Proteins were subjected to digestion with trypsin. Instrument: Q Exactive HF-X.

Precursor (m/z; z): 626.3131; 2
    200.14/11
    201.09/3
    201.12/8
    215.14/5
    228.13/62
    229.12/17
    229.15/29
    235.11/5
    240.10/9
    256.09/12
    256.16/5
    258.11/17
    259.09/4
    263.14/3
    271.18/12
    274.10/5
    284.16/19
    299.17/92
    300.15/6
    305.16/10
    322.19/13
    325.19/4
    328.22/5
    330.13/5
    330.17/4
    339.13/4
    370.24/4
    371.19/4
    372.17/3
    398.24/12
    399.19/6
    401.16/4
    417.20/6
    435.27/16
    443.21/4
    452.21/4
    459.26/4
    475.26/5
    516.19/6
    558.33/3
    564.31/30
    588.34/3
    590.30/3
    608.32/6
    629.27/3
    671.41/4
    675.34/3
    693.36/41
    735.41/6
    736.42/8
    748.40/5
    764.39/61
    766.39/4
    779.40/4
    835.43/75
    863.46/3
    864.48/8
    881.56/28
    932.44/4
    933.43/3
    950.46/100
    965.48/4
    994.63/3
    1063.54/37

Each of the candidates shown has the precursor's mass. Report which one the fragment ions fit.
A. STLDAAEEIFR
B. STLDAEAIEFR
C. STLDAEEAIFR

Selected: A, STLDAAEEIFR.

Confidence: high
Peak assignments:
950.46,y8
835.43,y7
764.39,y6
693.36,y5
1063.54,y9
564.31,y4
284.16,b3-H2O
258.11,internal DAA
229.12,internal LD
435.27,y3
322.19,y2
305.16,y2-NH3
417.20,b4
399.19,b4-H2O
215.14,internal TL
330.13,internal AEE
932.44,y8-H2O
443.21,internal AEEI
371.19,internal LDAA
259.09,internal EE
933.43,y8-NH3
675.34,y5-H2O